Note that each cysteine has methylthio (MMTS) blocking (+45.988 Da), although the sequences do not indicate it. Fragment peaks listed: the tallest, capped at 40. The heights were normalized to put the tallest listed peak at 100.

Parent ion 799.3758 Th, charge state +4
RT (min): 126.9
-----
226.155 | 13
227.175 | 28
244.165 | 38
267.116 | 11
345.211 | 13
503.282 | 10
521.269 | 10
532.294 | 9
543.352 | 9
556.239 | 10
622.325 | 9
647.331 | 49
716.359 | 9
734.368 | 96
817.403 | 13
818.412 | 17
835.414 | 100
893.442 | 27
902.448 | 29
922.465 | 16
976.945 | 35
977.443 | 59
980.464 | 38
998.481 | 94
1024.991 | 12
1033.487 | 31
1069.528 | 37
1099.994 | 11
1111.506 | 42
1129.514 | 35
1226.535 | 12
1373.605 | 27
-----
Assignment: AKDEVELHFPKPEDPACIMYTSGSTGTPK - good
Modified residues: only the fixed ones; Calculated monoisotopic mass: 3193.4770 Da; Error: -0.9 ppm; Explained intensity: 83%; Bonds covered: 12 of 28; From protein: Long-chain-fatty-acid--CoA ligase 4 (FAA4, P47912); Protein positions: 250-278; Taxon: Saccharomyces cerevisiae; Residues whose order the peaks leave open: A1-H8, P10-A16, G23-S24, T25-G26, P28-K29
Fragment assignments: 226.155 y2-H2O, 244.165 y2, 345.211 y3, 503.282 y5, 647.331 y7, 716.359 y8-H2O, 734.368 y8, 817.403 y9-H2O, 835.414 y9, 893.442 b16-H2O^2+, 902.448 b16^2+, 922.465 b8, 976.945 b17^2+, 977.443 b17^2+ isotope, 980.464 y10-H2O, 998.481 y10, 1033.487 b18^2+, 1069.528 b9, 1111.506 y11-H2O, 1129.514 y11

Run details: Sample organism: Saccharomyces cerevisiae. Recorded for this sample: material: whole cell lysate, affinity pulldown eluate; medium: YPD; time: mid-exponential phase. Digest: trypsin. Instrument: Q Exactive.